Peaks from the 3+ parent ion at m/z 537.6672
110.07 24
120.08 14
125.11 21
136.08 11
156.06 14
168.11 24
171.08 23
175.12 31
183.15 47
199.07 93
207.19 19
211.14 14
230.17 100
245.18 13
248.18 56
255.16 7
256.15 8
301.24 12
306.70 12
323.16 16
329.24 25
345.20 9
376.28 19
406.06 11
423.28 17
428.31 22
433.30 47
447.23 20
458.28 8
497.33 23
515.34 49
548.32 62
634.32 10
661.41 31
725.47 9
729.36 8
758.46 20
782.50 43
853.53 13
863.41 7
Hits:
#1 (tmt)-VVSPLGAPLDGK(tmt), 0.99
Molecular formula: C68[13C]8H129N15[15N]2O20 | Explained intensity: 47% | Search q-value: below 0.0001 | Measured neutral mass: 1609.980 Da
Peaks accounted for: 230.17: tag ion, 301.24: a1, 329.24: b1, 376.28: y1, 428.31: b2, 433.30: y2, 497.33: b3-H2O, 515.34: b3, 548.32: y3, 661.41: y4, 725.47: b5, 758.46: y5, 782.50: b6, 853.53: b7

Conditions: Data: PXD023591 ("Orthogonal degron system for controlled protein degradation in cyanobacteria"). Organism of origin: Synechococcus elongatus PCC 7942 = FACHB-805. The sample: strain: PCC 7942; method: TMT labelling, nanoLC-MS/MS Q Exactive HF-X, HCD DDA; mixed conditions: uninduced, 2 h induced, 4 h induced degron system (3 replicates each). Digestion was done with trypsin.